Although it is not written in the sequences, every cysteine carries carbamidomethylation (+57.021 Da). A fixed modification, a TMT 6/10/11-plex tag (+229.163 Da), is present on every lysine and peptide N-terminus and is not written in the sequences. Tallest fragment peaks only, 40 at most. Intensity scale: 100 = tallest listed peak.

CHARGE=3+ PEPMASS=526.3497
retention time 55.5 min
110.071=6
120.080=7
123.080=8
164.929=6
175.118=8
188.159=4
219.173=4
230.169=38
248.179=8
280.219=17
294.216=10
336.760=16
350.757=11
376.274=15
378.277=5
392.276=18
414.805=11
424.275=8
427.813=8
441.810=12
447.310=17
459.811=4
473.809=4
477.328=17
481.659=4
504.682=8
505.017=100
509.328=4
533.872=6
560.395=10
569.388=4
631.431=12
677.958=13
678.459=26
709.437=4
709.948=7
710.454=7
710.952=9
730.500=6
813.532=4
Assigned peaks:
376.274 → y1 +K
447.310 → y2 +A
560.395 → y3 +L
631.431 → y4 +A
730.500 → y5 +V
294.216 → b1++ +K
350.757 → b2++ +L
424.275 → b3++ +M[Oxidation]
473.809 → b4++ +V
509.328 → b5++ +A
813.532 → y6-CH4SO
505.017 → precursor-CH4SO+++
230.169 → tag ion
Assignment: KLM[Oxidation]VALAK (prob. 0.99)
Mods: oxidation on M3 | Molecular formula: C64[13C]12H136N13[15N]3O16S | Monoisotopic mass: 1576.0355 Da | Intensity explained: 49% | Backbone bonds with an ion: 7 of 7 | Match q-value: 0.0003 | Residues whose order the peaks leave open: none

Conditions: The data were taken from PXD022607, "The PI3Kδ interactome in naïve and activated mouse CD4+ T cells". Species sampled: Mus musculus. The sample: material: CD4+ T cell blasts; extract: streptavidin affinity purification; mixed: p110δ-AviTag vs control pull-down, unstimulated vs TCR-stimulated. Proteins were cut into peptides with trypsin. Spectra were recorded on Q Exactive Plus using HCD fragmentation.